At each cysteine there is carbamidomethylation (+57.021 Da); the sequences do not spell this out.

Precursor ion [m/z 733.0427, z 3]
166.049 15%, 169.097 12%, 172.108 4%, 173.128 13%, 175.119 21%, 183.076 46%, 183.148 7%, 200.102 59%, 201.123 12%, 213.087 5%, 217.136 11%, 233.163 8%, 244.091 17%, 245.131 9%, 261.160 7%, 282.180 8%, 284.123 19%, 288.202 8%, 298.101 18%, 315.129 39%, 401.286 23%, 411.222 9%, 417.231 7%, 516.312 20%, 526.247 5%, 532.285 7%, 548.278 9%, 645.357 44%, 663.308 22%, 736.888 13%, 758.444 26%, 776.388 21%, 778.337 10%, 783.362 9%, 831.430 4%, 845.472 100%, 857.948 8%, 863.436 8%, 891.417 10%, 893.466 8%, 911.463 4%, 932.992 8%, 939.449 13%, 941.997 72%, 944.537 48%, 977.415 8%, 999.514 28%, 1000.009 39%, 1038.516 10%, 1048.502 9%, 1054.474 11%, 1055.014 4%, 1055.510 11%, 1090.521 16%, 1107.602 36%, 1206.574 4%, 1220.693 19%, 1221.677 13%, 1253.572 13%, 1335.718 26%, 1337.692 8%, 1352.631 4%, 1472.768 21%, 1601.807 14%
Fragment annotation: 169.097 = internal PA, 172.108 = a_2, 173.128 = internal SL-28, 175.119 = y_1, 183.076 = b_2-17, 200.102 = b_2, 201.123 = internal SL, 213.087 = internal DP, 244.091 = internal QD, 282.180 = internal PAI, 284.123 = internal DPA, 288.202 = y_2, 298.101 = b_3-17, 315.129 = b_3, 401.286 = y_3, 411.222 = internal PAIE, 516.312 = y_4, 548.278 = internal PAIEH, 645.357 = y_5, 663.308 = internal PAIEHD, 736.888 = y_12^2, 758.444 = y_6, 845.472 = y_7, 857.948 = y_14^2, 893.466 = y_15^2, 932.992 = y_16-18^2, 941.997 = y_16^2, 944.537 = y_8, 977.415 = b_9, 999.514 = y_17^2, 1000.009 = y_17^2 isotope, 1055.014 = y_18-17^2, 1090.521 = b_10, 1107.602 = y_9, 1220.693 = y_10, 1253.572 = b_11, 1335.718 = y_11, 1352.631 = b_12, 1472.768 = y_12, 1601.807 = y_13
Assignment: AQDPAIEHDLYVSLEDILR [confident, 99%]
Calculated mass: 2196.1063 Da; Explained intensity: 81%; Bonds covered: 17 of 18; Taxon: Nasonia vitripennis

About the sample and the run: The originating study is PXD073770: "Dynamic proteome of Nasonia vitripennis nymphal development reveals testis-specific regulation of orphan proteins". Organism(s): Nasonia vitripennis. The digesting enzyme was trypsin. MS instrument: Q Exactive HF.